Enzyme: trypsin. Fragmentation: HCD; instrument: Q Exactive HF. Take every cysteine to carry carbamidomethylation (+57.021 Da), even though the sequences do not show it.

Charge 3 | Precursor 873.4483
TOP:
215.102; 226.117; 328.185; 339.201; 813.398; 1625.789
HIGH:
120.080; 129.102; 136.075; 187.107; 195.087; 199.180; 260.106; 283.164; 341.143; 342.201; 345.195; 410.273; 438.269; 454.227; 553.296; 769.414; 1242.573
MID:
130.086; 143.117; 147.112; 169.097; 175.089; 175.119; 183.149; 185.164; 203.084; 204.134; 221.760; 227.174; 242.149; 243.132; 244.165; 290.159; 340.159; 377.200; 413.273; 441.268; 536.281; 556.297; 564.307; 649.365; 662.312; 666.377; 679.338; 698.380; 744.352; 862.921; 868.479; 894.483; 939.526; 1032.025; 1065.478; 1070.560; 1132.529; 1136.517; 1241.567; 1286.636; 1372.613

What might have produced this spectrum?
1) N[Deamidated]VLLDPQLVPGGGASEMAVAHALTEK (98%)

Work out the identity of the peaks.
129.102 y1-H2O+, 130.086 y1-NH3+, 147.112 y1+, 187.107 a2+, 215.102 b2+, 242.149 internal AVA, 328.185 b3+, 339.201 internal PQL, 340.159 internal PGGGA, 341.143 internal DPQ, 342.201 internal LLD, 377.200 y3+, 413.273 a4+, 438.269 internal PQLV, 441.268 b4+, 454.227 internal LDPQ, 556.297 b5+, 679.338 y13++, 698.380 y6+, 769.414 y7+, 813.398 y17++, 862.921 y18++, 868.479 y8+, 894.483 b8+, 939.526 y9+, 1032.025 y21++, 1070.560 y10+, 1286.636 y12+, 1625.789 y17+

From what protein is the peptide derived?
T-complex protein 1 subunit gamma (Cct3, P80318), residues 400 to 425.

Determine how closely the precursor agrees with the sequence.
m/z calculated: 873.4547. Resulting error: -7.3 ppm.

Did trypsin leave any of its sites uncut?
Missed cleavages: none.

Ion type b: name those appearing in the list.
b2, b3, b4, b5 and b8.